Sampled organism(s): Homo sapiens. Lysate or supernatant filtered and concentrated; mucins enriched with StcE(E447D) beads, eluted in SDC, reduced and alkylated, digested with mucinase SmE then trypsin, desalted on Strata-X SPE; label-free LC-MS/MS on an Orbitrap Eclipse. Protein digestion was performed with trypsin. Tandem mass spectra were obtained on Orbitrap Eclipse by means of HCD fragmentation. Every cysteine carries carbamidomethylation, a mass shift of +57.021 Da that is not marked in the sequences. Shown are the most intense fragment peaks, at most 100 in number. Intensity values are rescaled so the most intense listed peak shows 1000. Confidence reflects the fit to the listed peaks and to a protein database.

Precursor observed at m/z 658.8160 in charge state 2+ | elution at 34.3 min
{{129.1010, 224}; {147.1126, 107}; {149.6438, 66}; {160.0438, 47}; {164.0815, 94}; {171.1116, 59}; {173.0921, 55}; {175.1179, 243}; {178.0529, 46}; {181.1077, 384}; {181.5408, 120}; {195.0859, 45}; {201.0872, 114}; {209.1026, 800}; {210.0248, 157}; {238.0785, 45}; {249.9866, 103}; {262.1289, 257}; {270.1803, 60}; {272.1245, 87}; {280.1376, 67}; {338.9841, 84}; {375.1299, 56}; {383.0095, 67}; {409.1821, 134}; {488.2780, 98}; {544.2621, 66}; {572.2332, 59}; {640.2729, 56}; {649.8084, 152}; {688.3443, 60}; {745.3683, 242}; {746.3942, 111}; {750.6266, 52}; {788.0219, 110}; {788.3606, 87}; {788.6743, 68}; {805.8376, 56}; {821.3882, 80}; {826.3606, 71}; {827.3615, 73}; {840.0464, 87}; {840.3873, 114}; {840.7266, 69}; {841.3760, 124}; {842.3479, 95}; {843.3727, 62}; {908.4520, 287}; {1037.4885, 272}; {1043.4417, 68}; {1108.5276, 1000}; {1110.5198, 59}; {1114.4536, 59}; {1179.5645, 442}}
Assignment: HAAEYGAEALER
Posterior probability: 99%
PTMs: none
Theoretical neutral mass: 1315.6157 Da
Matched intensity: 57%
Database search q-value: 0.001
Source protein: Hemoglobin subunit alpha (HBA, P01966)
Taxon: Bos taurus
Neutral mass: 1315.617 Da
Cleavage: one end was not made by the enzyme
Residues the ladder does not order: Y5-E8, A9-E11
Peak annotations:
175.1179 → y1
488.2780 → y4
908.4520 → y8
1037.4885 → y9
1108.5276 → y10
1179.5645 → y11
209.1026 → b2
280.1376 → b3
409.1821 → b4
262.1289 → b3-H2O
181.1077 → a2
649.8084 → prec-H2O++
173.0921 → internal AE-CO
201.0872 → internal AE
272.1245 → internal AAE